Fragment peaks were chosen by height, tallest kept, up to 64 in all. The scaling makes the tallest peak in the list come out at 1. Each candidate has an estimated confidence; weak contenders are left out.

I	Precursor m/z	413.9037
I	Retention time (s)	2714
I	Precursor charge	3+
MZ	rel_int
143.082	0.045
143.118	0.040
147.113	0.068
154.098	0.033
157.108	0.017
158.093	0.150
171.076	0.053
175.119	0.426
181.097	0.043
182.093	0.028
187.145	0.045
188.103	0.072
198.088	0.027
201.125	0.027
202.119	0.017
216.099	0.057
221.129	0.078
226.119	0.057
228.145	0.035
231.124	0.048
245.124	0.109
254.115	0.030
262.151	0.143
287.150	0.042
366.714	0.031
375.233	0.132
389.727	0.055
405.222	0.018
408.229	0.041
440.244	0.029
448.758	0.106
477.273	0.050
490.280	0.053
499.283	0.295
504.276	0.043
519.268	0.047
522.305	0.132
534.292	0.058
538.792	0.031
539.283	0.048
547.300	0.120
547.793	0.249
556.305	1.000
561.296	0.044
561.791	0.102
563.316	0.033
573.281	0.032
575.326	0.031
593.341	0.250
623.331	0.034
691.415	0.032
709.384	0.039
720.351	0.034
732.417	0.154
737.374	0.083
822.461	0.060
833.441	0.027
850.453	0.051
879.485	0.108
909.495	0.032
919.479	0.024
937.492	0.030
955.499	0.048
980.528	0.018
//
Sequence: KNTFRAFISR
Est. probability: 0.99
Mods: none; Chemical formula: C56H90N18O14; Monoisotopic mass: 1238.6884 Da; Mass error: +0.7 ppm; Matched intensity: 72%; Bonds covered: 8 of 9; Protein: Vanin 2 (VNN1, A0A5F5Q314); Protein positions: 334-343; Residues the ladder does not order: F4-R5
Ion assignments: y9^2 at 556.305, y1 at 175.119, y8^2 at 499.283, y5 at 593.341, y9-NH3^2 at 547.793, y6-NH3 at 732.417, y1-NH3 at 158.093, y2 at 262.151, y4 at 522.305, y3 at 375.233, y9-H2O^2 at 547.300, y2-NH3 at 245.124, y7-NH3 at 879.485, y7^2 at 448.758, int. NT-CO at 188.103, int. NT at 216.099, b2-NH3 at 226.119, y8-H2O^2 at 490.280, int. NTFR at 519.268, prec-NH3^3 at 408.229, int. RA at 228.145, y6-NH3^2 at 366.714, y5-H2O at 575.326, y7-NH3^2 at 440.244, int. NT-H2O at 198.088, int. IS at 201.125, y8-NH3 at 980.528, int. TFR at 405.222, y1-H2O at 157.108

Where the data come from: Sample organism: Equus caballus. The peptides result from digestion with trypsin. Method used for fragmentation: HCD.